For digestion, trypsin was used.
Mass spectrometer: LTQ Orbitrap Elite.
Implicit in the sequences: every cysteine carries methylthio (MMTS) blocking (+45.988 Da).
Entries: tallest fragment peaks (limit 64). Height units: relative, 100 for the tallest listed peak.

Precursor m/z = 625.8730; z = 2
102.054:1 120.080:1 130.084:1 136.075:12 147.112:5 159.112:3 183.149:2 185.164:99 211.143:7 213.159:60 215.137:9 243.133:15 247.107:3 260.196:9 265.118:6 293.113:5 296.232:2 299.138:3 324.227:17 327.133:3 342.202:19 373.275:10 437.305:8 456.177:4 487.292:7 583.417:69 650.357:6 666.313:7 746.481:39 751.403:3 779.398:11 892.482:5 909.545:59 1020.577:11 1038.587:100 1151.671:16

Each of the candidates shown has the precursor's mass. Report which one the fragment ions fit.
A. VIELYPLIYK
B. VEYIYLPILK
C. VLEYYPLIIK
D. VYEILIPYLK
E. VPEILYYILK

Candidate C. Per candidate, the matched b and y ions number 6 for A, 6 for B, 9 for C, 4 for D and 4 for E.

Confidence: secure, 99%
Fragment annotation:
1038.587	y8
185.164	a2
583.417	y5
213.159	b2
909.545	y7
746.481	y6
342.202	b3
324.227	internal-PLI
1151.671	y9
243.133	internal-LE
136.075	imm(Y)
1020.577	y8-18
215.137	internal-LE-28
260.196	y2
211.143	internal-PL
487.292	internal-YPLI
265.118	internal-EY-28
293.113	internal-EY
147.112	y1
456.177	internal-EYY
299.138	internal-YY-28
327.133	internal-YY
183.149	internal-PL-28
130.084	y1-17
102.054	imm(E)